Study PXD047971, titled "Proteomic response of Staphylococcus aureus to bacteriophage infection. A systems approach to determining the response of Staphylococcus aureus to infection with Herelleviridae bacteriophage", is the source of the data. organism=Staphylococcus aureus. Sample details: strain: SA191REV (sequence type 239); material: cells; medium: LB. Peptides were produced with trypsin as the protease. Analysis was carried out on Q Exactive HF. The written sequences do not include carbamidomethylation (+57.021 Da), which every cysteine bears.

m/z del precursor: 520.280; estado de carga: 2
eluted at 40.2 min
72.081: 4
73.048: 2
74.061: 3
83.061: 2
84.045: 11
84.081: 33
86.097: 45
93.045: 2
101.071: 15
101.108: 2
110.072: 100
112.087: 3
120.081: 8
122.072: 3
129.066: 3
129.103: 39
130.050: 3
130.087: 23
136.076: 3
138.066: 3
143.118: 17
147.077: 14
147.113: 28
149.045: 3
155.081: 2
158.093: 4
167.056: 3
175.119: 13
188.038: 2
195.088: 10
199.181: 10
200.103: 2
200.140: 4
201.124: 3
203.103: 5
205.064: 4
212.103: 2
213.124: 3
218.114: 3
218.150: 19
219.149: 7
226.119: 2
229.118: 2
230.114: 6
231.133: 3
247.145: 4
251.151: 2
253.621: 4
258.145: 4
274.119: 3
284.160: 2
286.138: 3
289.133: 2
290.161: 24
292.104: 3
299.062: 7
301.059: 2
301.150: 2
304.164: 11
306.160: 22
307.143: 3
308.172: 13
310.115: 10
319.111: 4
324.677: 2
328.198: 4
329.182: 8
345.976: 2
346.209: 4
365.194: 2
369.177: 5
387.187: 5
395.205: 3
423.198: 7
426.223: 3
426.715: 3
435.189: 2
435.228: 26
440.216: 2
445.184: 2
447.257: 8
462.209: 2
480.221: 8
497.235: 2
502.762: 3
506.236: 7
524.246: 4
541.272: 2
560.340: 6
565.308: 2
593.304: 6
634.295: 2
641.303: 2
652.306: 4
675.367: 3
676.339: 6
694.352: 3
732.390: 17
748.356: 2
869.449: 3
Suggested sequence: GLHGDITQAK
Reliability: 99%
Molecular formula: C44H74N14O15
Calculated monoisotopic mass: 1038.5458 Da
Backbone bonds with an ion: 8 of 9
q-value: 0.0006
Source protein: DEAD-box ATP-dependent RNA helicase CshA (cshA, Q99SH6)
Protein positions: 269-278
Species: Staphylococcus aureus
Precursor neutral mass: 1038.545 Da
Cleavage: one end was not made by the enzyme
Residues whose order the peaks leave open: G1-L2
Annotation: 147.113 is y1, 218.150 is y2, 346.209 is y3, 447.257 is y4, 560.340 is y5, 675.367 is y6, 732.390 is y7, 869.449 is y8, 435.228 is y8²⁺, 308.172 is b3, 365.194 is b4, 480.221 is b5, 593.304 is b6, 694.352 is b7, 129.103 is y1-H2O, 130.087 is y1-NH3, 200.140 is y2-H2O, 201.124 is y2-NH3, 328.198 is y3-H2O, 329.182 is y3-NH3, 426.223 is y8-H2O²⁺, 426.715 is y8-NH3²⁺, 290.161 is b3-H2O, 462.209 is b5-H2O, 676.339 is b7-H2O, 143.118 is a2, 565.308 is a6, 195.088 is HG internal, 200.103 is QA internal, 212.103 is TQ-H2O internal, 229.118 is DI internal, 230.114 is TQ internal, 251.151 is LH internal, 286.138 is GDI internal, 301.150 is TQA internal, 310.115 is HGD internal, 387.187 is GDIT internal, 423.198 is LHGD internal, 74.061 is T immonium, 84.045 is Q-NH3 immonium, 84.081 is K-NH3 immonium, 86.097 is L/I immonium, 101.071 is Q immonium, 101.108 is K immonium, 110.072 is H immonium